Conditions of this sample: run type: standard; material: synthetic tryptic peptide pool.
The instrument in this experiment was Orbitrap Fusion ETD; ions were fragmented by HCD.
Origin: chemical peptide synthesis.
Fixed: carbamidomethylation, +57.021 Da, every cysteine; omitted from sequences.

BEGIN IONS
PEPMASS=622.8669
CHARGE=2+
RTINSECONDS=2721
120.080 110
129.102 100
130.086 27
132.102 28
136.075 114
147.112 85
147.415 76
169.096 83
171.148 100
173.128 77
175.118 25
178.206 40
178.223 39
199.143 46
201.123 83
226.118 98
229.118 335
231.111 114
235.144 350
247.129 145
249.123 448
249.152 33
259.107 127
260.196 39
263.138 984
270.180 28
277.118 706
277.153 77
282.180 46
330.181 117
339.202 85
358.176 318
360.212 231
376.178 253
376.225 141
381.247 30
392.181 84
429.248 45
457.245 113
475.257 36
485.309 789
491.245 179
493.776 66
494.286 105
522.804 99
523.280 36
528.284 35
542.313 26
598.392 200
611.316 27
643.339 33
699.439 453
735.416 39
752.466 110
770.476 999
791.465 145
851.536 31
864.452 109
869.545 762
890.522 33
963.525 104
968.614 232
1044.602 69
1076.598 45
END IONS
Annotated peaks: 147.112 -> y1, 260.196 -> y2, 485.309 -> y4, 598.392 -> y5, 699.439 -> y6, 770.476 -> y7, 869.545 -> y8, 968.614 -> y9, 277.118 -> b2, 475.257 -> b4, 129.102 -> y1-H2O, 130.086 -> y1-NH3, 752.466 -> y7-H2O, 851.536 -> y8-H2O, 259.107 -> b2-H2O, 358.176 -> b3-H2O, 457.245 -> b4-H2O, 528.284 -> b5-H2O, 249.123 -> a2, 171.148 -> internal VV-CO, 199.143 -> internal VV, 226.118 -> internal PQ, 270.180 -> internal VVA, 339.202 -> internal LPQ, 120.080 -> imm(F)
Peptide: EFVVATLPQLK 0.99
PTMs: none
Calculated mass: 1243.7176 Da
Intensity explained: 57%
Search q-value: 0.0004
Neutral mass: 1243.719 Da